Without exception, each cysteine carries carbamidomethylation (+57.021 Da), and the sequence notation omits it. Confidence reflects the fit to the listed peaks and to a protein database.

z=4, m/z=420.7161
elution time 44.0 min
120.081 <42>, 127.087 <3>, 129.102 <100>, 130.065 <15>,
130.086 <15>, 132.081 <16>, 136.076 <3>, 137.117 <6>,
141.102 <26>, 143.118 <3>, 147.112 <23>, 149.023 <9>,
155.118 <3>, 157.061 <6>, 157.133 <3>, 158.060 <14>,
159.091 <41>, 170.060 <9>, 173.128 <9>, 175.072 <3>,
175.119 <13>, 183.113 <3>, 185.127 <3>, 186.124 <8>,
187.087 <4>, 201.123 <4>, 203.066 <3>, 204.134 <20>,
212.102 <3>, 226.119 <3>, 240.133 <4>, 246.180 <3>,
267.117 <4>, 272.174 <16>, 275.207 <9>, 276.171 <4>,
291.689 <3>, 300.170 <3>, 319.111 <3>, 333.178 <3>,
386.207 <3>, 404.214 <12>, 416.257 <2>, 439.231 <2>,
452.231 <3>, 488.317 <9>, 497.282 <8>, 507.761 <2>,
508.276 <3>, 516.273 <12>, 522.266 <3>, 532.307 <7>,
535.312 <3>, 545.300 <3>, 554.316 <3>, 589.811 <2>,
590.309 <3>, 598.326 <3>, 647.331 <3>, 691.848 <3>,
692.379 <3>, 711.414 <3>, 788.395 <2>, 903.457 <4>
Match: LWSDFKDQQKAEGK [near certain, 99%]
Modified residues: none | Intensity explained: 57% | Backbone bonds with an ion: 10 of 13 | From protein: Probable ATP-dependent RNA helicase DDX46 (DDX46, Q7L014) | Residues: 752-765 | Protein's organism: Homo sapiens | Residues whose order the peaks leave open: L1-W2, D7-Q9
Fragment assignments:
129.102,y1-H2O+
120.081,immonium F
159.091,immonium W
147.112,y1+
204.134,y2+
272.174,a2+
130.086,y1-NH3+
516.273,y9++
404.214,y4+
186.124,y2-H2O+
532.307,y5+
903.457,y8+
300.170,b2+
333.178,y3+
452.231,y8++
590.309,y10++ M+1
647.331,y11++
386.207,y4-H2O+
589.811,y10++
507.761,y9-NH3++

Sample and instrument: The sample was sourced from Homo sapiens. Conditions of this sample: material: cultured cells; fraction: HILIC fraction 14. The peptides result from digestion with trypsin. Method used for fragmentation: HCD.